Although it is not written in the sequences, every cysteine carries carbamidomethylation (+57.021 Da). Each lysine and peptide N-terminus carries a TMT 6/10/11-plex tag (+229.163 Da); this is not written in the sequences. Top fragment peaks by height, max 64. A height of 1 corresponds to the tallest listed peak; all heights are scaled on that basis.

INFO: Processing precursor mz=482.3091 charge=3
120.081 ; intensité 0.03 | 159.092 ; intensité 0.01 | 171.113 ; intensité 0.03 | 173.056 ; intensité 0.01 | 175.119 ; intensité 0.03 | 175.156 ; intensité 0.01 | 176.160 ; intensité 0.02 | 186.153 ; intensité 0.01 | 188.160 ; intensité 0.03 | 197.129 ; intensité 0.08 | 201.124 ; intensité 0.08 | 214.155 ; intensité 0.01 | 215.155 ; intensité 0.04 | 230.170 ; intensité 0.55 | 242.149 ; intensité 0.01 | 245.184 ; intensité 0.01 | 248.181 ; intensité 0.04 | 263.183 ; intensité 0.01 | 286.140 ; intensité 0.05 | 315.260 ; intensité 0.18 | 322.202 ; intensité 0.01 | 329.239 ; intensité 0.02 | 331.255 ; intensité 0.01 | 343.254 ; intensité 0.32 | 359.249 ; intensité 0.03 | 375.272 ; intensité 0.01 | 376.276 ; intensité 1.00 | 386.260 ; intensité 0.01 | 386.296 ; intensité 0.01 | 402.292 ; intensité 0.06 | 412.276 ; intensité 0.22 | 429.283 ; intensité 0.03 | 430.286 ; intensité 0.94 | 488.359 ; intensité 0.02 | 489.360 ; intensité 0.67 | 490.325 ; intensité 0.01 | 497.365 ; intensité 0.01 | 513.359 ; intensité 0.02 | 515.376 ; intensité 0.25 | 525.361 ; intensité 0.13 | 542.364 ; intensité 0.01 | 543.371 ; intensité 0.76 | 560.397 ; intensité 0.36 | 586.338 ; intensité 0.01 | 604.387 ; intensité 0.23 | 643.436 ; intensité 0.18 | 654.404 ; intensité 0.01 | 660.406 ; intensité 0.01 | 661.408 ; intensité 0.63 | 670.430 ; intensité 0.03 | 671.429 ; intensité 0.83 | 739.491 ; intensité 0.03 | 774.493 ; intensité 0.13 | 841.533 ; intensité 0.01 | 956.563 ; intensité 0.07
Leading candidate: ISLQIGDIK (0.99)
Chemical formula: C60[13C]8H119N13[15N]2O18 | Error: -0.8 ppm | Protein: Trafficking protein particle complex subunit 12 (TRAPPC12, Q8WVT3) | Residues: 589-597 | Taxon: Homo sapiens | Order not fixed by the main ion series: none
Explained peaks:
  171.113 int(IG)
  173.056 int(GD)
  201.124 int(SL)
  214.155 int(LQ-CO)
  230.170 cleaved tag
  242.149 int(LQ)
  245.184 y2++
  286.140 int(IGD)
  315.260 a1
  322.202 y4-H2O++
  343.254 b1
  359.249 y1-NH3
  376.276 y1
  402.292 a2
  412.276 b2-H2O
  430.286 b2
  489.360 y2
  515.376 a3
  525.361 b3-H2O
  543.371 b3
  604.387 y3
  643.436 a4
  654.404 b4-NH3
  661.408 y4
  671.429 b4
  774.493 y5
  841.533 b6
  956.563 b7

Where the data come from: Origin (species): Homo sapiens. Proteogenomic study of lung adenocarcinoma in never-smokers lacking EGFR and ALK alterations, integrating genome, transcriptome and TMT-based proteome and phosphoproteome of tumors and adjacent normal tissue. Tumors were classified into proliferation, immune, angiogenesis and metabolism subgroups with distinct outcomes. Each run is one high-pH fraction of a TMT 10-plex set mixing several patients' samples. Sample details: material: lung tissue; clinical group: never-smoker lung adenocarcinoma without EGFR or ALK alteration; extract: tryptic peptides, high-pH reversed-phase fraction, global proteome; fraction: 19. Protease: trypsin. Fragmentation was carried out by HCD, with Q Exactive as the instrument.